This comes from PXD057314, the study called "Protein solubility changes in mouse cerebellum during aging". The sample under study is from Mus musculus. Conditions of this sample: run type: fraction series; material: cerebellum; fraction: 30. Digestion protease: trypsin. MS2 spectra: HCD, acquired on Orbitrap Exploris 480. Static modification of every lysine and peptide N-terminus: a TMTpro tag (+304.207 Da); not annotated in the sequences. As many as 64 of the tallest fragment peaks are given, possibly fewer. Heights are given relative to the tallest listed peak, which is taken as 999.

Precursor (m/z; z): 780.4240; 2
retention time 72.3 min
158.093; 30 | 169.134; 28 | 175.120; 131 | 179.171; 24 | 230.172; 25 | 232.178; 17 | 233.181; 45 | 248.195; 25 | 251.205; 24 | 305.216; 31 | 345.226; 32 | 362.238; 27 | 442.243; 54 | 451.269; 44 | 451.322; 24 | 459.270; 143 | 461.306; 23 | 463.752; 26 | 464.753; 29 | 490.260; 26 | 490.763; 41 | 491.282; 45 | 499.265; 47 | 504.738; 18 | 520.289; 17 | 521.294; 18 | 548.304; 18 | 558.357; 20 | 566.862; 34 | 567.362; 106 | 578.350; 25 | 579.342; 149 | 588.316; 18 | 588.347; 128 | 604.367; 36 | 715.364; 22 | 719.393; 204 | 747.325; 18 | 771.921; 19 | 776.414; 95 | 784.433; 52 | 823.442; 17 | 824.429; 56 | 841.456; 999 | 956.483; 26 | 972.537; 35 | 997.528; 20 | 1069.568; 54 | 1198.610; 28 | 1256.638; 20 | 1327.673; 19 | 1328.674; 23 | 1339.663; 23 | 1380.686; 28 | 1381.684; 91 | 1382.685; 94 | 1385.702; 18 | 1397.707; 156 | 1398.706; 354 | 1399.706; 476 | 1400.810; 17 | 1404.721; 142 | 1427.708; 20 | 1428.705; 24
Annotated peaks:
841.456  y8
719.393  b4
459.270  y4
175.120  y1
776.414  b5
824.429  y8-NH3
1069.568  y10
442.243  y4-NH3
784.433  y7
491.282  b2
604.367  b3
972.537  b7
345.226  y3
305.216  whole tag
158.093  y1-NH3
1198.610  y11
362.238  b1
956.483  y9
588.316  y5
823.442  y8-H2O
Suggested sequence: GELDGPVENGLR
Probability: 99%
Other contenders: nothing close
Mods: only the fixed ones; Monoisotopic mass: 1558.8276 Da; Intensity explained: 45%; Bonds covered: 9 of 11; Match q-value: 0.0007; Source protein: Protein phosphatase 1 regulatory inhibitor subunit 16B (Ppp1r16b, Q8VHQ3); Position in protein: 419-430; Species: Mus musculus; Measured neutral mass: 1558.833 Da